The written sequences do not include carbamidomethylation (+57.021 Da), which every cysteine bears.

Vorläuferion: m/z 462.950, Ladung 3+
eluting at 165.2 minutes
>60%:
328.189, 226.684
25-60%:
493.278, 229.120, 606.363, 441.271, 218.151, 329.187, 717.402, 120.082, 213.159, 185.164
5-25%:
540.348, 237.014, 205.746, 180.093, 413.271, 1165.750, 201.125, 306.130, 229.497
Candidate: VLDLVLQLFQAK
Probability correct: 0.99
Calculated mass: 1385.8282 Da; Matched intensity: 71%; Bonds covered: 7 of 11; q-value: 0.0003; Source protein: DNA-directed RNA polymerase, mitochondrial (POLRMT, O00411); Position in protein: 713-724; Order not fixed by the main ion series: V1-L2, L6-Q7, F9-Q10, A11-K12
What each peak is: 218.151: y2, 493.278: y4, 606.363: y5, 213.159: b2, 328.189: b3, 441.271: b4, 540.348: b5, 201.125: y2-NH3, 329.187: y3-NH3, 717.402: y6-NH3, 185.164: a2, 229.120: internal-LD, 120.082: imm. F

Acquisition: Source species: Homo sapiens. The study asks how G-quadruplex structures in core promoter DNA influence transcription by identifying nuclear proteins that bind a biotin-labeled G4-forming core promoter DNA. Pull-downs with HEK293T nuclear extract were done with or without the G4-stabilizing ligand TMPyP4 (20 µM). Biotinylated G4-containing core promoter DNA on streptavidin beads incubated with HEK293T nuclear extract ± TMPyP4; on-bead two-step trypsin digestion in urea, C18 StageTip desalting; EASY-nLC Hypersil GOLD C18, 3 h gradient, Orbitrap Exploris 480 with FAIMS Pro. Sample conditions: strain: HEK293T; material: nuclear extract; extract: pull-down with biotinylated G4-containing core promoter DNA; treatment: TMPyP4; dose: 20 µM. Protein cleavage by trypsin. Spectra were recorded on Orbitrap Exploris 480 using HCD fragmentation.